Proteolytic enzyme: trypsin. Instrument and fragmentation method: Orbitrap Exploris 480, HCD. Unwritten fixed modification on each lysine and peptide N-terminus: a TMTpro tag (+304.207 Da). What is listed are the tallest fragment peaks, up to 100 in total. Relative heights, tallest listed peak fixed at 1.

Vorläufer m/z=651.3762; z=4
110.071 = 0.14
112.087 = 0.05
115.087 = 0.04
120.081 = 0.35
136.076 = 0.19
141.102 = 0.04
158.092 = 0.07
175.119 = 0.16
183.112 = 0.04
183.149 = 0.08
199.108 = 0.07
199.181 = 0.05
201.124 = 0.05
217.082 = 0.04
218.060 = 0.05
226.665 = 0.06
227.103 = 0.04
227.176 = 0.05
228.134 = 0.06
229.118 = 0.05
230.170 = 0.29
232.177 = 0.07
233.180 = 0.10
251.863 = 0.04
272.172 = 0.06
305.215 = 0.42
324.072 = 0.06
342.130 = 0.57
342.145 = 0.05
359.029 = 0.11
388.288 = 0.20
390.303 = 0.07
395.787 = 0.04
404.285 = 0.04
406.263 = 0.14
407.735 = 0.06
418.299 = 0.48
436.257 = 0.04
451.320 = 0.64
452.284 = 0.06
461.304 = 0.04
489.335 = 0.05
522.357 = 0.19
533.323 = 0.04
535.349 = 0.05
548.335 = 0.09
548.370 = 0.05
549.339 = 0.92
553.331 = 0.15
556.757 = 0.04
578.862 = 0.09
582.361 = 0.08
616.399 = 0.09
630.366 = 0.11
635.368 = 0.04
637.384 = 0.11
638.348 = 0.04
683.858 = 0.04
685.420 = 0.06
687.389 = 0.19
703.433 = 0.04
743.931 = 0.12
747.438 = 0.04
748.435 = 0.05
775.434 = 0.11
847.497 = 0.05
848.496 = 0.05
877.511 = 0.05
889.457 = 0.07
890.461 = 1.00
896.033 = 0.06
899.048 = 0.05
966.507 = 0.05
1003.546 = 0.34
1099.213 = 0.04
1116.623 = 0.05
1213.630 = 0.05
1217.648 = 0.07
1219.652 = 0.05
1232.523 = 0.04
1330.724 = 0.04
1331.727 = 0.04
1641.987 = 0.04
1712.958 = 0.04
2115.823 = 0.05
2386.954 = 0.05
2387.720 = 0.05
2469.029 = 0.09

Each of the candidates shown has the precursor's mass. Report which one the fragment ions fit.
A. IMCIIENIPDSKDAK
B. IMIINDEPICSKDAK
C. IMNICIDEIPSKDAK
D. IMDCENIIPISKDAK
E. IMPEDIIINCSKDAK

Option E, IMPEDIIINCSKDAK.

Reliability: 0.99
Ions assigned: 199.108 int(PE-CO), 199.181 int(II-CO), 201.124 int(DI-CO), 218.060 int(NC), 227.103 int(PE), 227.176 int(II), 228.134 int(IN), 229.118 int(DI), 305.215 intact tag, 342.130 int(PED), 390.303 a1, 418.299 b1, 451.320 y1, 522.357 y2, 535.349 y4^2, 548.335 int(KD), 549.339 b2, 578.862 y5^2, 630.366 y6^2, 635.368 int(SKD), 637.384 y3, 687.389 y7^2, 743.931 y8^2, 747.438 a4, 775.434 b4, 848.496 y10-NH3^2, 890.461 b5, 1003.546 b6, 1116.623 b7